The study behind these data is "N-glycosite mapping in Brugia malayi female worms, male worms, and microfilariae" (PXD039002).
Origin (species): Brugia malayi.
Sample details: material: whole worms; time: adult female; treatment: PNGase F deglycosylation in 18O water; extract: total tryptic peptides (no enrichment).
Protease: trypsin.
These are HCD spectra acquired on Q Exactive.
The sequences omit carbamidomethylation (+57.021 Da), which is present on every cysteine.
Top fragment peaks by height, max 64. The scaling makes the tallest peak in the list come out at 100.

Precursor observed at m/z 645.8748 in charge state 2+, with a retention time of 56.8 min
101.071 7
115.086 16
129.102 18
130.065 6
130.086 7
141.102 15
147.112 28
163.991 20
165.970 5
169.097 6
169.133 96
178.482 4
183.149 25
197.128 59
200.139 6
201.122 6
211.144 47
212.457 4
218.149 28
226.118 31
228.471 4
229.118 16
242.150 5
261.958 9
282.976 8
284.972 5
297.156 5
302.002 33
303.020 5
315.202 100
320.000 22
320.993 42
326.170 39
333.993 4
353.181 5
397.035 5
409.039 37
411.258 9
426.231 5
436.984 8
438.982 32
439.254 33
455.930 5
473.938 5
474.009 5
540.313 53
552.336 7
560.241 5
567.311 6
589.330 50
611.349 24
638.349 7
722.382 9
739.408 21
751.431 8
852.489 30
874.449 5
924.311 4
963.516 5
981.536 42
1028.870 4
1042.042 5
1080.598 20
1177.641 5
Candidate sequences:
1. IPVEIQAPQPAK (secure)
Chemical formula: C59H99N15O17
Calculated mass: 1289.7343 Da
Bond coverage: 10 of 11
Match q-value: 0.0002
Observed mass: 1289.735 Da
Assignments:
101.071 7 imm Q
115.086 16 n/a
129.102 18 y1-18
130.065 6 n/a
130.086 7 y1-17
141.102 15 internal-AP-28
147.112 28 y1
163.991 20 n/a
165.970 5 n/a
169.097 6 internal-AP
169.133 96 internal-PV-28
178.482 4 n/a
183.149 25 a2
197.128 59 internal-PV
200.139 6 y2-18
201.122 6 y2-17
211.144 47 b2
212.457 4 n/a
218.149 28 y2
226.118 31 internal-PQ
228.471 4 n/a
229.118 16 internal-VE
242.150 5 internal-IQ
261.958 9 n/a
282.976 8 n/a
284.972 5 n/a
297.156 5 internal-QAP
302.002 33 n/a
303.020 5 n/a
315.202 100 y3
320.000 22 n/a
320.993 42 n/a
326.170 39 internal-PVE
333.993 4 n/a
353.181 5 n/a
397.035 5 n/a
409.039 37 n/a
411.258 9 a4
426.231 5 y4-17
436.984 8 n/a
438.982 32 n/a
439.254 33 b4
455.930 5 n/a
473.938 5 n/a
474.009 5 n/a
540.313 53 y5
552.336 7 b5
560.241 5 n/a
567.311 6 internal-PVEIQ
589.330 50 y11^2
611.349 24 y6
638.349 7 internal-PVEIQA
722.382 9 y7-17
739.408 21 y7
751.431 8 b7
852.489 30 y8
874.449 5 n/a
924.311 4 n/a
963.516 5 y9-18
981.536 42 y9
1028.870 4 n/a
1042.042 5 n/a
1080.598 20 y10
1177.641 5 n/a